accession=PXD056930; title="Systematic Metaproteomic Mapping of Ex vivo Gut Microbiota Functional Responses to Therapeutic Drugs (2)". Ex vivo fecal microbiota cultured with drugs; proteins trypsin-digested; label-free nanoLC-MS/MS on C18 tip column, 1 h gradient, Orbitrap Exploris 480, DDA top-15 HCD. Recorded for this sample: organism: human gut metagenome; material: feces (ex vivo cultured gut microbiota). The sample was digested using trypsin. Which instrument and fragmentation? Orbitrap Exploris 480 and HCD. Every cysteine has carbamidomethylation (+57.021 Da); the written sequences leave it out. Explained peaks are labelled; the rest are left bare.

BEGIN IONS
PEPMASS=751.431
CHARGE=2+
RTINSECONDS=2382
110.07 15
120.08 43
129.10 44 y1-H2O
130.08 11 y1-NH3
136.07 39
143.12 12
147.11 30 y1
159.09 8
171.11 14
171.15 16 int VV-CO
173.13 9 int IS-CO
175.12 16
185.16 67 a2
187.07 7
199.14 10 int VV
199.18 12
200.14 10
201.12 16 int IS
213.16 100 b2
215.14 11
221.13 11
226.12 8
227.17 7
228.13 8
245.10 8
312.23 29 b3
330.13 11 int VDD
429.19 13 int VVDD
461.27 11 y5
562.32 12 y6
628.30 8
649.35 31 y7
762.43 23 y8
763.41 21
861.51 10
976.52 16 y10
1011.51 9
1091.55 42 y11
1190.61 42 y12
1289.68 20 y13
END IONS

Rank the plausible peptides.
VLVVDDVISTGGSLK, probability 0.99

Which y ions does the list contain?
y1, y5, y6, y7, y8, y10, y11, y12 and y13.

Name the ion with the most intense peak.
m/z 213.16: b2, the first 2 residues (VL), charge 1+.